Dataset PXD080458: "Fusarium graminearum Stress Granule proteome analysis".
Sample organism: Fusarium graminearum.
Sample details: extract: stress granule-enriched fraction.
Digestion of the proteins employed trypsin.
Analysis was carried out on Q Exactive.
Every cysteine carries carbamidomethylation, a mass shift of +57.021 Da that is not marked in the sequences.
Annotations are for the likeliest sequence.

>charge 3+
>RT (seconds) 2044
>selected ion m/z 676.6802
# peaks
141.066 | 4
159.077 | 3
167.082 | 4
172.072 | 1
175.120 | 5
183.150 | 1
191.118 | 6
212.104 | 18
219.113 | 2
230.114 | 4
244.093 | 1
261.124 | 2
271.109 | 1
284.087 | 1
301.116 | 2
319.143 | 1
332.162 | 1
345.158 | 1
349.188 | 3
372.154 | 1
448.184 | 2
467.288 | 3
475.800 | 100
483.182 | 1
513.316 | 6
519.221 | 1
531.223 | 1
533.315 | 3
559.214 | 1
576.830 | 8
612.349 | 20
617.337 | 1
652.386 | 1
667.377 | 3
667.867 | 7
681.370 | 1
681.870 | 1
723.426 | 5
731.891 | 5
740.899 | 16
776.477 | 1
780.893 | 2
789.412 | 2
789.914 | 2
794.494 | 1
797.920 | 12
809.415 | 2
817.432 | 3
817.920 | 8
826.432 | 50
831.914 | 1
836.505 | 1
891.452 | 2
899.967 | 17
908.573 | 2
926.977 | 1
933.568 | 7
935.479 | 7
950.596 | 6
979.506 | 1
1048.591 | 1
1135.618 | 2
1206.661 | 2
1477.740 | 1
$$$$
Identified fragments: 175.120 y1 +R | 513.316 y4 +PQI | 950.596 y8 | 475.800 y8(2+) | 533.315 y9(2+) +D | 576.830 y10(2+) +S | 612.349 y11(2+) +A | 740.899 y13(2+) +EQ | 797.920 y14(2+) +N | 826.432 y15(2+) +G | 899.967 y16(2+) +F | 935.479 y17(2+) +A | 159.077 b2 +AS | 230.114 b3 +A | 652.386 y5-NH3 | 723.426 y6-NH3 | 836.505 y7-NH3 | 933.568 y8-NH3 | 467.288 y8-NH3(2+) | 1048.591 y9-NH3 | 1135.618 y10-NH3 | 1206.661 y11-NH3 | 667.377 y12-H2O(2+) | 667.867 y12-NH3(2+) | 731.891 y13-H2O(2+) | 789.412 y14-NH3(2+) | 817.432 y15-H2O(2+) | 817.920 y15-NH3(2+) | 891.452 y16-NH3(2+) | 926.977 y17-NH3(2+) | 141.066 b2-H2O | 212.104 b3-H2O | 531.223 b6-NH3 | 172.072 internal GN | 191.118 internal AF-CO | 219.113 internal AF | 244.093 internal NE | 301.116 internal GNE | 319.143 internal FGN | 372.154 internal NEQ | 448.184 internal FGNE | 789.914 y14-NH3(2+) M+1
Peptide candidates:
1. ASAFGNEQASDPIARPQIR	high
Monoisotopic mass: 2027.0185 Da
Measured neutral mass: 2027.019 Da